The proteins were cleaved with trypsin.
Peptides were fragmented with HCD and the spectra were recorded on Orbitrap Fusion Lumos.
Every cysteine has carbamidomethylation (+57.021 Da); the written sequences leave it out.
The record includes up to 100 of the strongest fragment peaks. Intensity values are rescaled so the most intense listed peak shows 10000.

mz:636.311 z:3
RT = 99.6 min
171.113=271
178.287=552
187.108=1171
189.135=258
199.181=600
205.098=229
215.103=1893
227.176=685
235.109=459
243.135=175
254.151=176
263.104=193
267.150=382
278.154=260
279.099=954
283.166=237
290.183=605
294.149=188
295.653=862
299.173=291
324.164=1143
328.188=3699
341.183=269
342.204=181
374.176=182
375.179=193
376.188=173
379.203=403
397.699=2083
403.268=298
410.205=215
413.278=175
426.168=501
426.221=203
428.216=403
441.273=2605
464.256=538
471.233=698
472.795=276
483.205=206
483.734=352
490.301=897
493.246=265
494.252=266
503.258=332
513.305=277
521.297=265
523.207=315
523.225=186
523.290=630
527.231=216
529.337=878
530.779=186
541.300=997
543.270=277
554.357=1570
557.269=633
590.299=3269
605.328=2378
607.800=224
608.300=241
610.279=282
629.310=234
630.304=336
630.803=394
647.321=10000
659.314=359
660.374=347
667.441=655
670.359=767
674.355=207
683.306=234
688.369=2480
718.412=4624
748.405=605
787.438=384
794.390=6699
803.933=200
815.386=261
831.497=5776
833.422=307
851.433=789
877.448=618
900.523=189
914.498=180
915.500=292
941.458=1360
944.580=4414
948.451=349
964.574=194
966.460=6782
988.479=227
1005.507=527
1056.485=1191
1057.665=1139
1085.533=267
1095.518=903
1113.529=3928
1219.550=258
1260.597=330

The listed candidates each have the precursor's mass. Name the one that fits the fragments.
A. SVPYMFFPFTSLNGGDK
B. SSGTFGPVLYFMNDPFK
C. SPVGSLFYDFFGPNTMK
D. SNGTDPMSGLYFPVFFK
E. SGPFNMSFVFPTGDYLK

SPVGSLFYDFFGPNTMK, listed as C. Matches among the b and y ions: 2 for A, 0 for B, 22 for C, 0 for D and 0 for E.

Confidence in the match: near certain
Assigned peaks:
  205.098 FG internal
  235.109 DF-CO internal
  254.151 PVG internal
  263.104 DF internal
  278.154 y2+
  279.099 YD internal
  295.653 y5++
  324.164 y6++
  341.183 b4+
  379.203 y3+
  397.699 y7++
  410.205 b5-H2O+
  426.168 FYD internal
  428.216 b5+
  471.233 y8++
  493.246 y4+
  513.305 a6+
  523.290 b6-H2O+
  541.300 b6+
  590.299 y5+
  610.279 y10++
  629.310 y6-H2O+
  630.304 prec-H2O+++
  647.321 y6+
  660.374 a7+
  670.359 b7-H2O+
  688.369 b7+
  794.390 y7+
  833.422 b8-H2O+
  851.433 b8+
  941.458 y8+
  948.451 b9-H2O+
  966.460 b9+
  1056.485 y9+
  1085.533 a10+
  1095.518 b10-H2O+
  1113.529 b10+
  1219.550 y10+
  1260.597 b11+
Likely interfering peptide: GLQFLDLIQEGNIGLM(ox)K, charge 3, m/z 635.68; its peaks: b2+ 171.113, y2+ 294.149, b3+ 299.173, y4+ 464.256, b6+ 674.355, y7+ 748.405, b7+ 787.438, y8+ 877.448, b8+ 900.523, y9+ 1005.507